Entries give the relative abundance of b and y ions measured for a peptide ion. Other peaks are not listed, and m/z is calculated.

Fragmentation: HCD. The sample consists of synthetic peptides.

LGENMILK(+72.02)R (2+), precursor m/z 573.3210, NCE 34
171.113[28] = b2
175.119[47] = y1
300.155[13] = b3
301.205[2] = y4^2+
375.235[32] = y2
414.198[8] = b4
488.319[98] = y3
545.239[6] = b5
601.403[100] = y4
732.444[51] = y5
846.487[74] = y6
975.529[20] = y7
1032.551[85] = y8

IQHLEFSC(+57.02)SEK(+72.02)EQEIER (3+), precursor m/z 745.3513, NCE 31
175.119[86] = y1
242.150[16] = b2
304.162[38] = y2
311.171[3] = b5^2+
379.209[18] = b3
384.706[4] = b6^2+
402.198[2] = y6^2+
417.246[36] = y3
492.293[17] = b4
502.256[13] = y7^2+
546.288[34] = y4
566.778[5] = y8^2+
621.336[35] = b5
674.347[72] = y5
716.332[6] = b11^2+
768.404[33] = b6
803.389[100] = y6
855.436[15] = b7
1003.505[59] = y7
1015.467[1] = b8
1132.548[17] = y8
1219.580[13] = y9

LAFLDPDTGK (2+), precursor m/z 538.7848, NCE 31
147.113[17] = y1
185.128[44] = b2
204.134[13] = y2
259.134[2] = y5^2+
305.182[15] = y3
332.197[18] = b3
373.190[1] = y7^2+
420.209[5] = y4
446.724[5] = y8^2+
517.262[100] = y5
560.308[1] = b5
632.289[39] = y6
745.373[20] = y7
873.435[1] = b8
892.441[31] = y8
963.478[20] = y9

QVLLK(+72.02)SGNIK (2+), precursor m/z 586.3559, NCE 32
147.113[94] = y1
228.134[100] = b2
260.197[12] = y2
341.218[11] = b3
371.229[33] = b6^2+
374.240[9] = y3
431.261[53] = y4
472.792[6] = y8^2+
513.303[6] = b9^2+
518.293[5] = y5
654.419[1] = b5
718.409[39] = y6
798.472[3] = b7
831.493[33] = y7
944.578[41] = y8

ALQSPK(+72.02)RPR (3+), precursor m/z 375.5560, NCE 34
175.119[100] = y1
185.128[9] = b2
272.172[28] = y2
313.187[9] = b3
363.224[33] = y5^2+
406.741[42] = y6^2+
470.770[55] = y7^2+
527.312[15] = y8^2+
725.442[11] = y5
812.474[4] = y6

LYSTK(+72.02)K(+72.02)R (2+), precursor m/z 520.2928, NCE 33
175.119[7] = y1
277.155[9] = b2
338.703[2] = y4^2+
364.187[1] = b3
375.235[5] = y2
382.219[2] = y5^2+
463.751[2] = y6^2+
575.351[9] = y3
676.399[16] = y4
763.431[100] = y5
926.494[21] = y6

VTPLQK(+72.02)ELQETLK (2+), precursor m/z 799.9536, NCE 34
147.113[46] = y1
201.123[28] = b2
260.197[23] = y2
298.176[9] = b3
361.245[27] = y3
411.260[3] = b4
490.287[28] = y4
530.798[4] = y8^2+
539.319[27] = b5
594.827[12] = y9^2+
618.346[28] = y5
651.369[3] = y10^2+
699.896[89] = y11^2+
731.430[43] = y6
750.419[10] = y12^2+
860.472[69] = y7
1060.589[100] = y8
1188.647[68] = y9
1301.731[30] = y10
1398.784[43] = y11

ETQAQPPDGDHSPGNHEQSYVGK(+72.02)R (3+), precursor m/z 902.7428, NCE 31
175.119[13] = y1
231.098[3] = b2
359.156[14] = b3
375.235[3] = y2
430.193[6] = b4
432.257[3] = y3
531.325[8] = y4
558.252[5] = b5
588.294[2] = y9^2+
645.315[7] = y10^2+
655.305[5] = b6
694.388[1] = y5
722.352[4] = y12^2+
752.357[1] = b7
765.868[2] = y13^2+
766.324[1] = b15^2+
781.420[2] = y6
834.398[6] = y14^2+
867.384[2] = b8
909.479[7] = y7
920.422[12] = y16^2+
977.936[6] = y17^2+
1026.462[19] = y18^2+
1038.521[3] = y8
1074.988[100] = y19^2+
1174.536[9] = y21^2+
1175.580[2] = y9
1238.565[2] = y22^2+
1346.645[1] = y11
1360.576[1] = b13
1443.698[14] = y12
1531.641[1] = b15
1667.788[3] = y14

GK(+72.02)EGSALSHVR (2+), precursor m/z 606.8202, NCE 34
175.119[25] = y1
258.145[46] = b2
274.187[5] = y2
387.187[11] = b3
411.246[6] = y3
413.730[2] = y8^2+
478.251[6] = y9^2+
498.278[22] = y4
578.309[5] = y10^2+
611.362[19] = y5
682.399[17] = y6
715.362[1] = b7
769.432[15] = y7
826.453[74] = y8
955.496[100] = y9

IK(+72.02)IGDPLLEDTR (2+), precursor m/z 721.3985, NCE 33
175.119[12] = y1
276.167[33] = y2
314.207[64] = b2
391.194[4] = y3
427.292[7] = b3
520.236[3] = y4
633.320[6] = y5
843.457[100] = y7
958.484[4] = y8
1015.505[47] = y9
1128.589[61] = y10
1328.706[4] = y11

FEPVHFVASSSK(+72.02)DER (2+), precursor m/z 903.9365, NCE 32
175.119[47] = y1
277.118[17] = b2
304.162[44] = y2
374.171[10] = b3
419.188[6] = y3
473.239[11] = b4
476.223[4] = y8^2+
610.298[16] = b5
667.820[56] = y11^2+
706.337[17] = y5
717.355[14] = y12^2+
752.359[1] = b13^2+
757.367[29] = b6
765.881[98] = y13^2+
793.369[8] = y6
830.402[5] = y14^2+
856.435[15] = b7
880.401[24] = y7
927.472[5] = b8
951.438[77] = y8
1050.506[83] = y9
1197.575[100] = y10
1334.634[45] = y11
1388.684[1] = b12
1433.702[7] = y12
1503.711[8] = b13
1530.755[2] = y13

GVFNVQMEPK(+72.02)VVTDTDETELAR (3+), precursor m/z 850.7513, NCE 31
175.119[38] = y1
246.156[12] = y2
304.166[9] = b3
359.240[14] = y3
418.208[23] = b4
488.283[14] = y4
517.277[30] = b5
575.765[6] = y10^2+
589.330[30] = y5
625.299[1] = y11^2+
645.336[9] = b6
651.332[1] = b11^2+
718.373[38] = y6
776.376[7] = b7
823.418[27] = y14^2+
833.400[35] = y7
905.419[33] = b8
934.448[48] = y8
953.459[1] = y16^2+
981.462[1] = b17^2+
1002.471[5] = b9
1017.488[1] = y17^2+
1049.475[62] = y9
1067.023[1] = y18^2+
1096.507[3] = b19^2+
1150.522[100] = y10
1188.567[1] = b21^2+
1202.587[15] = b10
1249.591[68] = y11
1301.656[8] = b11
1348.659[22] = y12
1645.828[4] = y14
1905.911[1] = y16

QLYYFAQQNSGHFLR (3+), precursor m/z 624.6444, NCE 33
175.119[100] = y1
242.150[51] = b2
288.203[62] = y2
405.213[15] = b3
415.717[11] = y7^2+
435.271[45] = y3
572.330[16] = y4
579.294[41] = y10^2+
629.352[44] = y5
652.828[42] = y11^2+
716.384[68] = y6
734.360[17] = y12^2+
830.427[93] = y7
958.485[89] = y8
1086.544[32] = y9
1157.581[53] = y10
1304.649[23] = y11